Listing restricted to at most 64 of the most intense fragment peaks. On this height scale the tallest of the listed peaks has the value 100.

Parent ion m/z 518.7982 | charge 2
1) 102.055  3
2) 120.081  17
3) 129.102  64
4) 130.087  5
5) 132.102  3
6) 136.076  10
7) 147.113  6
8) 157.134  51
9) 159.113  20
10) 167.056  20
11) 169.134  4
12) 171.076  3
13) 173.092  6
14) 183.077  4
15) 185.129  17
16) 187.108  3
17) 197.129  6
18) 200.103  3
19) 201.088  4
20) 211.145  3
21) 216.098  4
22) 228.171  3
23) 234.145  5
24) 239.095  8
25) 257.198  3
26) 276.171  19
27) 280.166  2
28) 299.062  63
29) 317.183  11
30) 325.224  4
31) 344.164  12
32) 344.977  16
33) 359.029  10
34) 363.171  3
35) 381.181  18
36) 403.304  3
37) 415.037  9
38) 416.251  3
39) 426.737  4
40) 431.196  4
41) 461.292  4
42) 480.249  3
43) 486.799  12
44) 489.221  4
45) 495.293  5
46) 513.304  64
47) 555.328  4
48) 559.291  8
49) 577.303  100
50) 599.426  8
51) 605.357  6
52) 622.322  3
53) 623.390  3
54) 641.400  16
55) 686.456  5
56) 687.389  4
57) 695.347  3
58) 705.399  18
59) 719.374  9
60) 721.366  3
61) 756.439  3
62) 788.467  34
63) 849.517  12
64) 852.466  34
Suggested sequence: AIFKPVM[Oxidation]SK
Confidence in the match: 99%
PTMs: oxidation on M7 | Bond coverage: 7 of 8 | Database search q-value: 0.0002 | From protein: Histone deacetylase 1 (HDAC1, Q13547) | Species: Homo sapiens
Marked peaks:
120.08,Imm-F
129.10,y1-H2O
130.09,y1-NH3
147.11,y1
157.13,a2
185.13,b2
234.15,y2
317.18,y3-CH4SO
325.22,internal KPV
344.16,internal PVM[Oxidation]
363.17,y3-H2O
381.18,y3
416.25,y4-CH4SO
426.74,y7²⁺
431.20,internal PVM[Oxidation]S
480.25,y4
486.80,parent-CH4SO²⁺
513.30,y5-CH4SO
559.29,y5-H2O
577.30,y5
641.40,y6-CH4SO
687.39,y6-H2O
705.40,y6
788.47,y7-CH4SO
852.47,y7

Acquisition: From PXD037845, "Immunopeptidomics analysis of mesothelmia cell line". The sample material stems from Homo sapiens. Digestion protocol: none (no protease). Which instrument? Orbitrap Fusion.